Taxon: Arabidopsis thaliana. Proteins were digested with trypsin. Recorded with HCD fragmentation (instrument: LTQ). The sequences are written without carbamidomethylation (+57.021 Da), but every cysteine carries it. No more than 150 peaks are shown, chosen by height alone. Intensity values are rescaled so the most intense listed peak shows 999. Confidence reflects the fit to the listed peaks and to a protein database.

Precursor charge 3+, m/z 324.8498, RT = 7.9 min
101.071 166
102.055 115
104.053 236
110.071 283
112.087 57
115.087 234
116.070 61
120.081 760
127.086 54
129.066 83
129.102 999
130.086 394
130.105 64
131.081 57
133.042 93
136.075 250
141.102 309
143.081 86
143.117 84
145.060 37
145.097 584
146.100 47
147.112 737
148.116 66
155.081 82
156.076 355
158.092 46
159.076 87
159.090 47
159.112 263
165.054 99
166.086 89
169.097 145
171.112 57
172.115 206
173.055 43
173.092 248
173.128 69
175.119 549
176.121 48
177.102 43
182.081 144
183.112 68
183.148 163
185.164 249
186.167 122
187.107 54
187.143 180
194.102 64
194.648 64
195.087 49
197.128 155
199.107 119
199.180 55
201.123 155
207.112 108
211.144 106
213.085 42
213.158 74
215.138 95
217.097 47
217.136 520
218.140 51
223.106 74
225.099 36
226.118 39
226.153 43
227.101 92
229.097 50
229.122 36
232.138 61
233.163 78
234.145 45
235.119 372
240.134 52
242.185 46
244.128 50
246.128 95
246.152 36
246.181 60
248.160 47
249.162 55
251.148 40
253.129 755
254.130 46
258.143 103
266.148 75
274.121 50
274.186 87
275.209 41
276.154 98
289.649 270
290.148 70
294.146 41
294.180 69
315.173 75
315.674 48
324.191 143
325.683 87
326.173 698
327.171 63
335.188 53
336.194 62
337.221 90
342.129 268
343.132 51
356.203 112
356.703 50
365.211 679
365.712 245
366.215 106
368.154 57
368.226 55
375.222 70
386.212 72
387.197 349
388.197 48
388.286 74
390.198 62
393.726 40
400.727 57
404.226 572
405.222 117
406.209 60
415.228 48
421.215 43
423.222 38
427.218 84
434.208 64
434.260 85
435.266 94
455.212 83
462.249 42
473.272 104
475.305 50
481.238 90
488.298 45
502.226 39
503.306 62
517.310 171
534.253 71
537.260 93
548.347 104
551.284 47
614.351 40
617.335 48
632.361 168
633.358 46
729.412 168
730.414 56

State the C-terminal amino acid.
Residue: lysine (K).

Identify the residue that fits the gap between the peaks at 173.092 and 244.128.
Observed 71.036, residue mass 71.037, matched to alanine (A).

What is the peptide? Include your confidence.
TAAPEDLKK, probability 99%

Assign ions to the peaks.
102.055 -> E immonium; 129.102 -> y1-H2O; 130.086 -> y1-NH3; 130.105 -> y1-H2O M+1; 145.097 -> a2; 146.100 -> a2 M+1; 147.112 -> y1; 148.116 -> y1 M+1; 155.081 -> b2-H2O; 173.092 -> b2; 194.648 -> y3++; 226.118 -> b3-H2O; 244.128 -> b3; 275.209 -> y2; 356.203 -> y6-H2O++; 356.703 -> y6-H2O++ M+1; 365.211 -> y6++; 365.712 -> y6++ M+1; 366.215 -> y6++ M+2; 388.286 -> y3; 400.727 -> y7++; 614.351 -> y5-H2O; 632.361 -> y5; 729.412 -> y6; 730.414 -> y6 M+1

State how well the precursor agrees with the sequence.
The m/z should be 324.8502 in theory, so the error is -1.2 ppm.

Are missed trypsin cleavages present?
No cut occurred after K8, so the count is 1.

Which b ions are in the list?
b2 and b3.

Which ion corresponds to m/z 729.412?
For m/z 729.412, the assignment is y6: the last 6 residues (PEDLKK), charge 1+.